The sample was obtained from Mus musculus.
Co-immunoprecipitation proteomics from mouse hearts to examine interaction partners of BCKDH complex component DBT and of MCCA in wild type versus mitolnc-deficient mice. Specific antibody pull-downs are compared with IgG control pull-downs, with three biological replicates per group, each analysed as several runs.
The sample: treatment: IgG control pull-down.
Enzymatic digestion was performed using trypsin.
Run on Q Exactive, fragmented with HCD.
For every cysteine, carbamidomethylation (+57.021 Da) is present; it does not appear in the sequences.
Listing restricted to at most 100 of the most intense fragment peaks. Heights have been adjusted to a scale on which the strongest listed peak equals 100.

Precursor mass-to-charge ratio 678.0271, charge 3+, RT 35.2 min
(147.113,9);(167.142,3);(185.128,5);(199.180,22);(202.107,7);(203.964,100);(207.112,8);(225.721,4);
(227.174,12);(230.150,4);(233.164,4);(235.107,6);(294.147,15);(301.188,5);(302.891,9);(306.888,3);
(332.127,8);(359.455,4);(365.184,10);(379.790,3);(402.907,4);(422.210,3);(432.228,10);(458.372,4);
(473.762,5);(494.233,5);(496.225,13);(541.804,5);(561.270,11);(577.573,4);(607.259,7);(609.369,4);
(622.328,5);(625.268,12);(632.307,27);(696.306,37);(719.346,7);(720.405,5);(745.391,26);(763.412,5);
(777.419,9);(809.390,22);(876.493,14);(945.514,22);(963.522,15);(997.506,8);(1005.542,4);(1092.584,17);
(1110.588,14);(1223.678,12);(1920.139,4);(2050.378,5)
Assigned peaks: {"696.306": "y6", "632.307": "y6-CH4SO", "745.391": "y7-CH4SO", "809.390": "y7", "199.180": "a2", "945.514": "b9-H2O", "1092.584": "b10-H2O", "294.147": "y2", "963.522": "b9", "876.493": "b8", "1110.588": "b10", "496.225": "y4", "227.174": "b2", "625.268": "y5", "1223.678": "b11", "561.270": "y5-CH4SO", "365.184": "y3", "432.228": "y4-CH4SO", "777.419": "b7", "147.113": "y1", "207.112": "internal-SF-CO", "332.127": "internal-AEM", "607.259": "y5-H2O", "235.107": "internal-SF", "720.405": "b6", "185.128": "internal-LA", "301.188": "y3-CH4SO", "494.233": "internal-VEHQ", "230.150": "y2-CH4SO", "1005.542": "y9-CH4SO"}
Likeliest peptide: LLVEHQGVSFLLAEMAM[Oxidation]K - near certain, 99%
Modified residues: oxidation on M17 | Calculated mass: 2031.0533 Da | Precursor error: +3.0 ppm | Cleavages seen: 13 of 17 | From protein: Medium-chain specific acyl-CoA dehydrogenase, mitochondrial (Acadm, P45952) | Location: 312-329 | Organism: Mus musculus | Order not fixed by the main ion series: V3-Q6